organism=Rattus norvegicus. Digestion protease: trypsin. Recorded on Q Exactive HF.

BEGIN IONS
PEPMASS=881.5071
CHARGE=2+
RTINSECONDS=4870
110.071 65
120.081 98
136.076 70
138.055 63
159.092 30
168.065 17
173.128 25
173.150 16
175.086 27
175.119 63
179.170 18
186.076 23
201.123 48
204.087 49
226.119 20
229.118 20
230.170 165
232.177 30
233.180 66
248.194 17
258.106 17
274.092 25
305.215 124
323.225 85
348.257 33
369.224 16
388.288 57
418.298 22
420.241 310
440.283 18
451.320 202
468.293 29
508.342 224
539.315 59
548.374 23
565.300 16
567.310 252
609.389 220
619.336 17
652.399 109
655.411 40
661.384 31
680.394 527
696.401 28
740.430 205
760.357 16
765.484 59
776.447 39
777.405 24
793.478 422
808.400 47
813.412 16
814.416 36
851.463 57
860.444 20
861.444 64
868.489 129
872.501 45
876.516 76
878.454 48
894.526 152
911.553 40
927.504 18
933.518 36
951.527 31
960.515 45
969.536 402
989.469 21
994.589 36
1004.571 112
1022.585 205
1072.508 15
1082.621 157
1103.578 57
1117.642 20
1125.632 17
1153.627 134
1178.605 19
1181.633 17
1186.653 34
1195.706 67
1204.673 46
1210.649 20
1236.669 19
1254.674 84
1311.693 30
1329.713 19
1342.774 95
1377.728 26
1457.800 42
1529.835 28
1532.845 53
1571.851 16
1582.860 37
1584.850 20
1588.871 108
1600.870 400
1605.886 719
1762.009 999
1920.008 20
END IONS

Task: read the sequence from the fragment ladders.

Neutral mass 1761.000 Da (precursor m/z 881.5071, 2+).

y-ion series, C-terminus onward, starting at 19.018 (water plus a proton):
y1 451.320: +432.302 = K(+304.21)
y2 508.342: +57.022 = G
y3 609.389: +101.047 = T
y4 740.430: +131.041 = M
y5 868.489: +128.059 = Q
y6 969.536: +101.047 = T
y7 1082.621: +113.085 = L/I
y8 1195.706: +113.085 = L/I
y9 1342.774: +147.068 = F
Interval from the last y ion to the full peptide (MH+): 419.23 = D with the terminal +304.21

b ladder (N-terminus first), start = proton (1.007):
b1 420.241: +419.234 = D with the terminal +304.21
b2 567.310: +147.069 = F
b3 680.394: +113.084 = L/I
b4 793.478: +113.084 = L/I
b5 894.526: +101.048 = T
b6 1022.585: +128.059 = Q
b7 1153.627: +131.042 = M
b8 1254.674: +101.047 = T
b9 1311.693: +57.019 = G
Gap between the last b ion and the whole peptide (MH+, less water): 432.30 = K(+304.21)

[TMTpro]-DFLITQMTGK[TMTpro] matches; calculated mass 1760.999 Da. The masses do not tell L from I, so that choice is not read from the ladders.

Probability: 99%
Labelled peaks: y1 +K[TMTpro] 451.320, y2 +G 508.342, y3 +T 609.389, y4 +M 740.430, y5 +Q 868.489, y6 +T 969.536, y7 +I 1082.621, y8 +L 1195.706, y9 +F 1342.774, b1 +[TMTpro]-D 420.241, b2 +F 567.310, b3 +L 680.394, b4 +I 793.478, b5 +T 894.526, b6 +Q 1022.585, b7 +M 1153.627, b8 +T 1254.674, b9 +G 1311.693, y5-NH3 851.463, y6-H2O 951.527, b5-H2O 876.516, b6-H2O 1004.571, b8-H2O 1236.669, a2 539.315, a3 652.399, a4 765.484, a6 994.589, a7 1125.632, p-H2O 2+ 872.501, p 1762.009, imm(F) 120.081, cleaved tag 305.215